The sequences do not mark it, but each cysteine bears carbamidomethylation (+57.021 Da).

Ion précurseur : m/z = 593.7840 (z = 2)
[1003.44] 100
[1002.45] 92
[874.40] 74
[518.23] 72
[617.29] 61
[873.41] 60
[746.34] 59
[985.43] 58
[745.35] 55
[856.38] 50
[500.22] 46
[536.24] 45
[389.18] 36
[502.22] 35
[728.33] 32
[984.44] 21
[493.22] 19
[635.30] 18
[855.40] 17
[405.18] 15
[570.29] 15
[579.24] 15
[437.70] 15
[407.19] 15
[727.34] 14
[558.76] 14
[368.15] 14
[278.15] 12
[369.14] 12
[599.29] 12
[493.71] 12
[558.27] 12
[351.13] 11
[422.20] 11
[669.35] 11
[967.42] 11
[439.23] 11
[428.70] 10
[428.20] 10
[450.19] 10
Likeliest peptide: ALEQQVE[-18.0106]EMK
Assignment confidence: moderate, 75%
Close rivals: ALEQQVEE[-18.0106]MK (very weak, 10%)
These differ only in where the modification sits.
Protein: Myosin-9 (MYH9, P35579)
Measured neutral mass: 1185.553 Da
Annotated peaks, taking the likeliest candidate:
[1003.44] 100 = unassigned
[1002.45] 92 = y_8
[874.40] 74 = unassigned
[518.23] 72 = y_4
[617.29] 61 = y_5
[873.41] 60 = y_7
[746.34] 59 = unassigned
[985.43] 58 = y_8-NH3
[745.35] 55 = y_6
[856.38] 50 = y_7-NH3
[500.22] 46 = y_4-H2O
[536.24] 45 = unassigned
[389.18] 36 = y_3-H2O
[502.22] 35 = unassigned
[728.33] 32 = y_6-NH3
[984.44] 21 = y_8-H2O
[493.22] 19 = y_8-NH3(2+)
[635.30] 18 = unassigned
[855.40] 17 = y_7-H2O
[405.18] 15 = unassigned
[570.29] 15 = b_5
[579.24] 15 = unassigned
[437.70] 15 = unassigned
[407.19] 15 = y_3
[727.34] 14 = y_6-H2O
[558.76] 14 = unassigned
[368.15] 14 = unassigned
[278.15] 12 = y_2
[369.14] 12 = unassigned
[599.29] 12 = y_5-H2O
[493.71] 12 = unassigned
[558.27] 12 = y_9(2+)
[351.13] 11 = unassigned
[422.20] 11 = unassigned
[669.35] 11 = b_6
[967.42] 11 = unassigned
[439.23] 11 = unassigned
[428.70] 10 = y_7-NH3(2+)
[428.20] 10 = y_7-H2O(2+)
[450.19] 10 = unassigned

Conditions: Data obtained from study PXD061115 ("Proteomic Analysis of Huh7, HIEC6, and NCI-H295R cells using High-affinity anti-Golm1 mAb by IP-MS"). The origin of the sample is Homo sapiens. Experimental condition: strain: NCI-H295R; treatment: control IgG pull-down; extract: immunoprecipitation. Cleaved with trypsin. MS used: Bruker Daltonics timsTOF series.